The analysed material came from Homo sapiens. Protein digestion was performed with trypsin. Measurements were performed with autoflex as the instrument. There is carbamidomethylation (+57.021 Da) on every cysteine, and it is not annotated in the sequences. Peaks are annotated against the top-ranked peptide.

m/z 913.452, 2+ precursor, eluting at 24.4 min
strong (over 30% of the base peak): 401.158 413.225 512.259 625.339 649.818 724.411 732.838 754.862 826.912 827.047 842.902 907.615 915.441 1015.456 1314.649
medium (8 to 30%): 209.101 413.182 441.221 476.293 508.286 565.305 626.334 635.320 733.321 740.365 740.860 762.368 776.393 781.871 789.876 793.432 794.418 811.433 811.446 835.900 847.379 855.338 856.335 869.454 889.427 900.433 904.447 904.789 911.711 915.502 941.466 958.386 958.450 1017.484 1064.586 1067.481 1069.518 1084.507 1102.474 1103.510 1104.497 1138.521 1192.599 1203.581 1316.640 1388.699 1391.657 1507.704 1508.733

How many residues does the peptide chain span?
A total of 18 residues.

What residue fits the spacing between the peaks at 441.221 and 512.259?
Gap of 71.038 observed, consistent with residue mass 71.037 for alanine (A).

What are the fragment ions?
635.32 -> y6; 958.45 -> y9 +GHE; 1015.46 -> y10 +G; 1102.47 -> y11 +S; 1314.65 -> y13 +IV; 441.22 -> b4; 512.26 -> b5 +A; 625.34 -> b6 +I; 724.41 -> b7 +V; 811.45 -> b8 +S; 1507.70 -> b15; 789.88 -> b16²⁺ +A; 826.91 -> y16-NH3²⁺; 793.43 -> b8-H2O; 413.23 -> a4; 904.45 -> p-H2O²⁺

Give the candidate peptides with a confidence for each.
GVFHAIVSGGHECGVATK
Confidence: near certain
Lower-ranked matches: -